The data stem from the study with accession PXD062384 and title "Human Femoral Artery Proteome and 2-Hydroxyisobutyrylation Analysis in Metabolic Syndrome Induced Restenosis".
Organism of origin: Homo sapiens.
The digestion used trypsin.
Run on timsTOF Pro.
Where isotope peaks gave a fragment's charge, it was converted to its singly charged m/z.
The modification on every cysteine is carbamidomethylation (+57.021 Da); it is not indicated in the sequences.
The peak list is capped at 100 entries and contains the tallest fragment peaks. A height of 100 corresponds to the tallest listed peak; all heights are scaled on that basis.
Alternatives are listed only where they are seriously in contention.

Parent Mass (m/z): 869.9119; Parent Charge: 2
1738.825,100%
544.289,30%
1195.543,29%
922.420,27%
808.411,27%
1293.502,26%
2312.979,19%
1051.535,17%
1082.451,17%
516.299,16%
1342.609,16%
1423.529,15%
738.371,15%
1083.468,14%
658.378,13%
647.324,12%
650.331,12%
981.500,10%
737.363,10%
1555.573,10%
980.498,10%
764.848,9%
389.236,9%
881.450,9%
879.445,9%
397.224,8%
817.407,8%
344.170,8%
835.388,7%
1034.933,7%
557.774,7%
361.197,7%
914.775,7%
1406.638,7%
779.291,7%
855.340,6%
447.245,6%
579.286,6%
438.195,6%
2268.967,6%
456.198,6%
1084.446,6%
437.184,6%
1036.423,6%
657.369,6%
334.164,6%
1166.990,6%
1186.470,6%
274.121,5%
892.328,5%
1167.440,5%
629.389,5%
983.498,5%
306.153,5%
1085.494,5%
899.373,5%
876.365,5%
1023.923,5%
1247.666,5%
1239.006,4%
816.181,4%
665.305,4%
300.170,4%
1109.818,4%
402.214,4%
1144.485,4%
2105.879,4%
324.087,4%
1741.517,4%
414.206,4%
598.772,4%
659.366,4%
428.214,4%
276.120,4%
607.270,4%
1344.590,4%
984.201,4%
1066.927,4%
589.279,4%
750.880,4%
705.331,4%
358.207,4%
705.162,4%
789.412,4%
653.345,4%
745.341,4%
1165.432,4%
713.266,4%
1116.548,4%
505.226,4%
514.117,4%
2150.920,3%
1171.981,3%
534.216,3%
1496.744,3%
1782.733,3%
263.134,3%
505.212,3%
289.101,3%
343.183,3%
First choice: PLWFICSGMGTQWR
Confidence: very high, 99%
Runners-up: none
Mods: only the fixed ones
Molecular formula: C80H115N21O19S2
Precursor mass error: -1.6 ppm
Backbone bonds with an ion: 8 of 13
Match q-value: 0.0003
Protein: Fatty acid synthase (FASN, P49327)
Residues: 491-504
Observed mass: 1737.809 Da
Fragment assignments:
y2-NH3	344.170
y2	361.197
b3	397.224
a4	516.299
b4	544.289
int WFIC	607.270
y5	647.324
b5	657.369
y12²⁺	764.848
a6	789.412
b6	817.407
y7	835.388
y8	922.420
y9	1082.451
y10	1195.543
y11	1342.609
p	1738.825